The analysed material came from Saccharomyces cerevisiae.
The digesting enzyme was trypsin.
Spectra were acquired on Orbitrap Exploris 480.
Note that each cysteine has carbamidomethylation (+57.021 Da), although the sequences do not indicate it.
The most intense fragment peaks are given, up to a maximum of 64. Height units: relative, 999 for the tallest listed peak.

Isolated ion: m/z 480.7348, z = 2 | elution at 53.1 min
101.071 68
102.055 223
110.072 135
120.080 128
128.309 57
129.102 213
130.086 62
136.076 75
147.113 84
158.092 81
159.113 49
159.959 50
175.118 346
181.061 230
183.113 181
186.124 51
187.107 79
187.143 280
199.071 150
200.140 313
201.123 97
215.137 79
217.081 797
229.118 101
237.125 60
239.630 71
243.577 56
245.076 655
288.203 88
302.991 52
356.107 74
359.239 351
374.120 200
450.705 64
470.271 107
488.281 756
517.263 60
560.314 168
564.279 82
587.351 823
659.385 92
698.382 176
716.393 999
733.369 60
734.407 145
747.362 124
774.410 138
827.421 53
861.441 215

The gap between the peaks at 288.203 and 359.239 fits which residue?
gap=71.036; residue=alanine (A); residue mass=71.037

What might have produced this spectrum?
DEEVEAIR, almost certain, 99%

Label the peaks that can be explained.
716.39 y(6)+, 587.35 y(5)+, 217.08 a(2)+, 488.28 y(4)+, 245.08 b(2)+, 359.24 y(3)+, 175.12 y(1)+, 102.06 imm E, 374.12 b(3)+, 698.38 y(6)-H2O+, 470.27 y(4)-H2O+, 229.12 EV internal, 201.12 EV-CO internal, 288.20 y(2)+, 158.09 y(1)-NH3+, 356.11 b(3)-H2O+, 827.42 y(7)-H2O+

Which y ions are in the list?
y1, y2, y3, y4, y5 and y6.

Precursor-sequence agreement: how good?
The calculated m/z is 480.7353, so the error is -1.0 ppm.